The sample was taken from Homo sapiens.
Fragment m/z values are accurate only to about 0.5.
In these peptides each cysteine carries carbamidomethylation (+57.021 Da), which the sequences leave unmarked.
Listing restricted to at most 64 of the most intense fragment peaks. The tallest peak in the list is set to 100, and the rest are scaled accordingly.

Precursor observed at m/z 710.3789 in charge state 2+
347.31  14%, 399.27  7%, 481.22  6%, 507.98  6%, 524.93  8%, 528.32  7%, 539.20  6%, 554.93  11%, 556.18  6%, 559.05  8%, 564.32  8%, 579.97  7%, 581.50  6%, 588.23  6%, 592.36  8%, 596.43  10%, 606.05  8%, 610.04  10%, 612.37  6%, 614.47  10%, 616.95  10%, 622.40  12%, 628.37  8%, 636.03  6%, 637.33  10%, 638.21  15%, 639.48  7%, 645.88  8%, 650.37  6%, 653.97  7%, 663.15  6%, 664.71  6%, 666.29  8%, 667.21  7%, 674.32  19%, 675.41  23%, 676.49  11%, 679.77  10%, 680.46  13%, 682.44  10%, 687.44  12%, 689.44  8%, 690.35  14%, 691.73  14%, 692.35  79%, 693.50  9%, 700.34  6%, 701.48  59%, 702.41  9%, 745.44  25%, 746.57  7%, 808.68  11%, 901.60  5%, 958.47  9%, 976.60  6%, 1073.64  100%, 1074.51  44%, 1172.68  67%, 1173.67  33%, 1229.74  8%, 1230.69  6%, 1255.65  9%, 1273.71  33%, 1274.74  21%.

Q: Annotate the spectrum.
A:
347.31  y3
745.44  y6
901.60  y7
524.93  y8 2+
581.50  y9 2+
675.41  b5
958.47  b7
1073.64  b8
1172.68  b9
1273.71  b10
645.88  y10-H2O 2+
1255.65  b10-H2O
701.48  precursor-H2O 2+
676.49  b5 isotope
746.57  y6 isotope
1074.51  b8 isotope
1173.67  b9 isotope
1274.74  b10 isotope

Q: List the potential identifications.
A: {"(-17.03)-QFLFRPWDVTK": 0.99}